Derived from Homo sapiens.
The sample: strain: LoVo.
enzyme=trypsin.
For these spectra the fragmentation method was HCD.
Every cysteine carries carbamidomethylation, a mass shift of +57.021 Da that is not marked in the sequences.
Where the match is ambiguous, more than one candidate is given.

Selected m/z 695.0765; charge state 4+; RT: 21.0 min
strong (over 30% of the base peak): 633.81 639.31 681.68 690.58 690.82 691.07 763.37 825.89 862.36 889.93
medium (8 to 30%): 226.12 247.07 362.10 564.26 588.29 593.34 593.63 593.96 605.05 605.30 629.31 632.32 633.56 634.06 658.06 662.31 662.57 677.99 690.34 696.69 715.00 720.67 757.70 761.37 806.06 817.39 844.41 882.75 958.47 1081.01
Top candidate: MDDKKEDHKEEEQERQELFASR
Estimated confidence: almost certain, 99%
Mods: none
Error: +1.7 ppm
Intensity explained: 75%
Cleavages seen: 11 of 21
From protein: Msx2-interacting protein (SPEN, Q96T58)
Residues: 1508-1529
Taxon: Homo sapiens
Precursor neutral mass: 2776.277 Da
Residues the ladder does not order: E6-D7, Q13-E17, L18-R22
Peak annotations: y5 (593.34); y10^2 (632.32); y12^2 (761.37); y13^2 (825.89); y14^2 (889.93); y14^3 (593.63); y15^2 (958.47); y15^3 (639.31); y17^3 (720.67); y18^3 (763.37); y19^3 (806.06); y20^3 (844.41); y20^4 (633.56); y21^3 (882.75); y21^4 (662.31); b2 (247.07); b3 (362.10); b7 (862.36); b9^2 (564.26); p-H2O^4 (690.58); p-NH3^4 (690.82); y20^4 M+1 (633.81); y20^4 M+2 (634.06); p-NH3^4 M+1 (691.07)